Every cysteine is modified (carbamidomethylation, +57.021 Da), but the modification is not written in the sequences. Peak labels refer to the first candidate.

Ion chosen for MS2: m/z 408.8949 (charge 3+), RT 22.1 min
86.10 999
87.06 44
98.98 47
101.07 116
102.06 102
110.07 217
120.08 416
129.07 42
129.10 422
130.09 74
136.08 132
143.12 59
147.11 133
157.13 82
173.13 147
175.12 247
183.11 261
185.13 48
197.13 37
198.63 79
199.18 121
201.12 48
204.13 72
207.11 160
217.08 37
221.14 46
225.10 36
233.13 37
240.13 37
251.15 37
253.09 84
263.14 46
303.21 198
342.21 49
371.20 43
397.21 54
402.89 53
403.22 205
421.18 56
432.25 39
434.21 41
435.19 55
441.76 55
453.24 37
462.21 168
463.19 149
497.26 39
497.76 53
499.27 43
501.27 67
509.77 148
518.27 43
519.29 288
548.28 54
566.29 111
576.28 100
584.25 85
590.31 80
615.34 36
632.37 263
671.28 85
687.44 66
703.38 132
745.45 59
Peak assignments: [(175.12, "y1 +R"), (303.21, "y2 +K"), (432.25, "y3 +E"), (519.29, "y4 +S"), (632.37, "y5 +L"), (745.45, "y6 +I"), (441.76, "y7 2+ +H"), (499.27, "y8 2+ +D"), (397.21, "b7 2+"), (501.27, "y4-H2O"), (615.34, "y5-NH3"), (462.21, "b4-H2O"), (463.19, "b4-NH3"), (576.28, "b5-NH3"), (101.07, "a1"), (402.89, "parent-H2O 3+"), (403.22, "parent-NH3 3+"), (173.13, "int LS-CO"), (183.11, "int LS-H2O"), (201.12, "int LS"), (217.08, "int SE"), (225.10, "int DH-CO"), (251.15, "int HI"), (253.09, "int DH"), (86.10, "imm L/I"), (102.06, "imm E"), (110.07, "imm H")]
Suggested sequence: QVDHILSEKR
Estimated confidence: 99%
Modified residues: none | Molecular formula: C52H89N17O17 | Calculated monoisotopic mass: 1223.6622 Da | Explained intensity: 55% | Backbone bonds with an ion: 8 of 9 | From protein: AGC kinase (TGGT1_226030, A0A125YVN2) | Taxon: Toxoplasma gondii | Neutral mass: 1223.663 Da | Residues the ladder does not order: Q1-V2

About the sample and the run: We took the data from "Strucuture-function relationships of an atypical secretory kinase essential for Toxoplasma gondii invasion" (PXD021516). The sample was sourced from Toxoplasma gondii GT1. Peptides were produced with trypsin as the protease. These spectra were measured on Q Exactive Plus.